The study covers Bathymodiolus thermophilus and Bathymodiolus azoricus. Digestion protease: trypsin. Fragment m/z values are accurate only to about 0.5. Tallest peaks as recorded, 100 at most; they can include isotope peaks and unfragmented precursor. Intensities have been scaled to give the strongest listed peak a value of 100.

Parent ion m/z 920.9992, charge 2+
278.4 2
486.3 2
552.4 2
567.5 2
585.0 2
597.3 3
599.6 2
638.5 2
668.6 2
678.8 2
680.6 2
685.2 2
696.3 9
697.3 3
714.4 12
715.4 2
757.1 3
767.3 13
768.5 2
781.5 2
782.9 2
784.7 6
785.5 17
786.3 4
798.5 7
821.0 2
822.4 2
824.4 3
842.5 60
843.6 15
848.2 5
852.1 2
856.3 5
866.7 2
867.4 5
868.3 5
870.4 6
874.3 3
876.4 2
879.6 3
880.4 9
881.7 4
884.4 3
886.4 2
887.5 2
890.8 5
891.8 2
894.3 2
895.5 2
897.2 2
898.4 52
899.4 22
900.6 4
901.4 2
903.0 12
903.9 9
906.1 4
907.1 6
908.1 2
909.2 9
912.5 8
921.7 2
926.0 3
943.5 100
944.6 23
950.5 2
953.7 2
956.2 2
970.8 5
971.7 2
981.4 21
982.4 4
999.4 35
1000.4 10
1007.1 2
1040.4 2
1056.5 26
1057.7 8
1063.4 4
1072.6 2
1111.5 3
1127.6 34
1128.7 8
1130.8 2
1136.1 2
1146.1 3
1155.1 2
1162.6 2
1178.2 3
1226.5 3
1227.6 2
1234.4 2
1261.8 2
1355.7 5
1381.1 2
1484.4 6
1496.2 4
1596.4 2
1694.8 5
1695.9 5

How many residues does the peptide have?
The peptide is 18 residues long.

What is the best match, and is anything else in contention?
EGGIEEVAITPATDIVVK
Assignment confidence: confident, 99%
Alternatives: none found

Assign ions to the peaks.
- 842.5: y8
- 943.5: y9
- 1056.5: y10
- 1127.6: y11
- 714.4: b7
- 785.5: b8
- 898.4: b9
- 999.4: b10
- 824.4: y8-18
- 597.3: b6-18
- 696.3: b7-18
- 767.3: b8-18
- 880.4: b9-18
- 981.4: b10-18
- 870.4: a9
- 697.3: b7-18+i
- 715.4: b7+i
- 768.5: b8-18+i
- 786.3: b8+i
- 843.6: y8+i
- 899.4: b9+i
- 944.6: y9+i
- 982.4: b10-18+i
- 1000.4: b10+i
- 1057.7: y10+i
- 1128.7: y11+i

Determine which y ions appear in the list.
y8, y9, y10 and y11.

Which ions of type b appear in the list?
b7, b8, b9 and b10.

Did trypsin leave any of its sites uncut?
None.

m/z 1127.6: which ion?
m/z 1127.6 = y11; the last 11 residues (AITPATDIVVK), charge 1+.